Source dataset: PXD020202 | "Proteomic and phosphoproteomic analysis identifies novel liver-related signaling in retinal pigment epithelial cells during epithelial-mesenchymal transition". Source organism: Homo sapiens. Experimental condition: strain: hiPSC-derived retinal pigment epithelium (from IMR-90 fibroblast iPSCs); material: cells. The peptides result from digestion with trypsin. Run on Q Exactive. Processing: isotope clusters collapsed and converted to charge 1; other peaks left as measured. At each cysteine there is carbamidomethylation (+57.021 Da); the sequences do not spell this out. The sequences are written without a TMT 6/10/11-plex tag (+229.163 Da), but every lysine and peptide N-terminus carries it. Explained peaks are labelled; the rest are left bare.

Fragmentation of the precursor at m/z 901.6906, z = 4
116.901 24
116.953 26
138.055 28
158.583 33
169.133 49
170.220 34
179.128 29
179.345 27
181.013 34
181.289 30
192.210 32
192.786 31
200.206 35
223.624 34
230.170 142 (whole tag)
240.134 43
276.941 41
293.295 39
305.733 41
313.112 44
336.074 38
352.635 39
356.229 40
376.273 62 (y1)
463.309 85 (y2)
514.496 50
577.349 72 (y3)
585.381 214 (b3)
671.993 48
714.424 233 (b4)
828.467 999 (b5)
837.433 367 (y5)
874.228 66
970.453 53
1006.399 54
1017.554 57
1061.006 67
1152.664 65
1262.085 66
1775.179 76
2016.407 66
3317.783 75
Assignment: ELLENPVQPINDM(ox)SYFGCLDSVMENSK (0.90)
Modified residues: oxidation on M13 | Precursor mass error: -0.4 ppm | Share of listed intensity explained: 59% | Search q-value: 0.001 | Source protein: Talin-1 (TLN1, Q9Y490) | Position in protein: 1375-1401